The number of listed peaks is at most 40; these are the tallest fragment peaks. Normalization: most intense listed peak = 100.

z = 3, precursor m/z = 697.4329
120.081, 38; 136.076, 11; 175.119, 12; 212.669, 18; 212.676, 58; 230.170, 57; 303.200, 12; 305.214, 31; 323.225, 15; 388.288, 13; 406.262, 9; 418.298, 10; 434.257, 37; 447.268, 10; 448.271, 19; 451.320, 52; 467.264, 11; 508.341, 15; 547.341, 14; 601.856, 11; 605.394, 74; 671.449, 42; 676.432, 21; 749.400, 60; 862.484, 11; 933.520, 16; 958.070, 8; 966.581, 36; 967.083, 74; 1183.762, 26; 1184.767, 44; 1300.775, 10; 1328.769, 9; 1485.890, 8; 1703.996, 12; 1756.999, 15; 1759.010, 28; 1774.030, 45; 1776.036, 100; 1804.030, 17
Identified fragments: y1 +K[TMTpro] = 451.320, y2 +G = 508.341, y3 +P = 605.394, y3 2+ = 303.200, y4 +A = 676.432, y10 2+ = 671.449, b1 +[TMTpro]-E = 434.257, b2 +L = 547.341, b4 +SD = 749.400, b5 +I = 862.484, b6 +A = 933.520, b8 2+ +LR = 601.856, b11 +IVA = 1485.890, a1 = 406.262, whole tag = 305.214
Best candidate: [TMTpro]-ELSDIALRIVAPGK[TMTpro], 99%
PTMs: a TMTpro tag on the N-terminus and a TMTpro tag on K14 | Elemental formula: C82[13C]14H166N20[15N]4O26 | Precursor mass error: +0.6 ppm | Intensity explained: 37% | Source protein: Fructose-bisphosphate aldolase C (Aldoc, P09117) | Taxon: Rattus norvegicus | Order not shown by the fragments: S3-D4, L7-R8, I9-V10

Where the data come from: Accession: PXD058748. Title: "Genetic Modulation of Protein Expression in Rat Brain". In terms of species, the sample is from Rattus norvegicus. Sample conditions: material: whole brain. Enzymatic digestion was performed using trypsin. Recorded with HCD fragmentation (instrument: Orbitrap Fusion).